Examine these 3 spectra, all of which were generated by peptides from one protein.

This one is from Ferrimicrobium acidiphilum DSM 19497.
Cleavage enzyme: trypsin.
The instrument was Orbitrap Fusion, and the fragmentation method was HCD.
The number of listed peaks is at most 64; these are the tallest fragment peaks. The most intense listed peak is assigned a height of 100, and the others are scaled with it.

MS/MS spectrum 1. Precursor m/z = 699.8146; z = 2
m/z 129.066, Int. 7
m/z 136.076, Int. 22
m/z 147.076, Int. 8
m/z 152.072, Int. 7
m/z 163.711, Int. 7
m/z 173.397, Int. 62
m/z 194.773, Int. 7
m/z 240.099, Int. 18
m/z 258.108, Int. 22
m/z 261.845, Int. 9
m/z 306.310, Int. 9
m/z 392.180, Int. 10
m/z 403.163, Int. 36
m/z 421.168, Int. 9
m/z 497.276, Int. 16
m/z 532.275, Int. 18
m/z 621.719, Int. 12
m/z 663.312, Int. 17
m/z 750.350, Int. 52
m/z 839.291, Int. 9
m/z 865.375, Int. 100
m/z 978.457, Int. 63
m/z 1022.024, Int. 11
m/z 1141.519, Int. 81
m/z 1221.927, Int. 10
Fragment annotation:
136.076  imm Y
240.099  b2-H2O+
258.108  b2+
392.180  int YLD
403.163  b3-H2O+
421.168  b3+
532.275  y4+
663.312  y5+
750.350  y6+
865.375  y7+
978.457  y8+
1141.519  y9+
First choice: EQYLDSMDIER
Estimated probability: 0.99
Other contenders: -

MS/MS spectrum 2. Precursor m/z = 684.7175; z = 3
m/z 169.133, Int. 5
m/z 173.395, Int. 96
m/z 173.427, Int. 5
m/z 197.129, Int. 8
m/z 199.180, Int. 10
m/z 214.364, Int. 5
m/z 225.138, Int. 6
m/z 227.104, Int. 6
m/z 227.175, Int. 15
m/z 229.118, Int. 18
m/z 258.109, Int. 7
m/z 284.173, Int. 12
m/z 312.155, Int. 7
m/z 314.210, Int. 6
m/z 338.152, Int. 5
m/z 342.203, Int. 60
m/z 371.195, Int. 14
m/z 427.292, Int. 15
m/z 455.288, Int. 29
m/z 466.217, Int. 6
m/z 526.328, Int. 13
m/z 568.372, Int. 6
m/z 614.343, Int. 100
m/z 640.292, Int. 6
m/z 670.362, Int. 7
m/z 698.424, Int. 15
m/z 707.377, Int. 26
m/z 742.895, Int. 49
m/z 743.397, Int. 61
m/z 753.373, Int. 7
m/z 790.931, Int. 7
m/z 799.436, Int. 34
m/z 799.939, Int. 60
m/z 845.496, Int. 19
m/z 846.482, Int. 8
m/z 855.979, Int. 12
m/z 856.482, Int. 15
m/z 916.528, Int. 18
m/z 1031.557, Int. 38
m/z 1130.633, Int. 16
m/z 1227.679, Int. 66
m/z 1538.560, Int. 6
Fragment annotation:
169.133  int PV-CO
197.129  int PV
199.180  int IL-CO
227.104  int EP
227.175  int IL
229.118  b2+
258.109  int AGE
284.173  y2+
312.155  int PVD
314.210  a3+
342.203  b3+
371.195  int IAGE
427.292  a4+
455.288  b4+
568.372  b5+
614.343  y11++
698.424  y6+
707.377  y13++
742.895  y14++
743.397  y14++ iso1
799.436  y15++
799.939  y15++ iso1
845.496  y7+
855.979  y16++
856.482  y16++ iso1
916.528  y8+
1031.557  y9+
1130.633  y10+
1227.679  y11+
First choice: LDILIAGEPVDAFSTIIHK
Estimated probability: 0.99
Other contenders: -

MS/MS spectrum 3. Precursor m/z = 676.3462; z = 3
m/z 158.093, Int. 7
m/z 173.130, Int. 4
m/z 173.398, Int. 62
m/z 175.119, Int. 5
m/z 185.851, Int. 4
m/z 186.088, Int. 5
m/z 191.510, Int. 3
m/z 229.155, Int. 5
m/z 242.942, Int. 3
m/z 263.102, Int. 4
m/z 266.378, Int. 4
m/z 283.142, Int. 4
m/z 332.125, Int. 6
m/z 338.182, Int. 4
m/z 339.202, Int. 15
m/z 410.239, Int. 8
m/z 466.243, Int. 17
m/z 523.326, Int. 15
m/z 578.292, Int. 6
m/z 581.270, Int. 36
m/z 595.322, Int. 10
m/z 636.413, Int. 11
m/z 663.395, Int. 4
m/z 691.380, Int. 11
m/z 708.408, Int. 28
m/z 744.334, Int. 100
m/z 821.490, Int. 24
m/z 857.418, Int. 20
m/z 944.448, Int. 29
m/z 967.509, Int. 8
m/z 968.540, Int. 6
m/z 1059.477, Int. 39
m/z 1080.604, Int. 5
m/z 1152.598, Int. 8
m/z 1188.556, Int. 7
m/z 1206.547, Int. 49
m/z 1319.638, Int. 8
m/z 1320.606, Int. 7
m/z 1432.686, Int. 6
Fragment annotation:
158.093  a2+
175.119  y1+
186.088  b2+
263.102  int FD
283.142  b3+
338.182  y2+
339.202  int PLQ
410.239  int APLQ
466.243  y3+
523.326  int PLQAL
578.292  b6-NH3+
581.270  y4+
595.322  b6+
636.413  int PLQALI
691.380  b7-NH3+
708.408  b7+
744.334  y5+
821.490  b8+
857.418  y6+
944.448  y7+
1059.477  y8+
1152.598  b11-H2O+
1206.547  y9+
1319.638  y10+
First choice: NAPLQALIFDSLYDQYR
Estimated probability: 0.99
Other contenders: -

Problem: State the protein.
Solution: Elongation factor 4 (lepA, A0A0D8FUR6).

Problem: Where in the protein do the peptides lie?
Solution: EQYLDSMDIER (41-51), NAPLQALIFDSLYDQYR (186-202), LDILIAGEPVDAFSTIIHK (482-500).

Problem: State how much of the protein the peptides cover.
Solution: That is 47 of 595 residues, so 8%.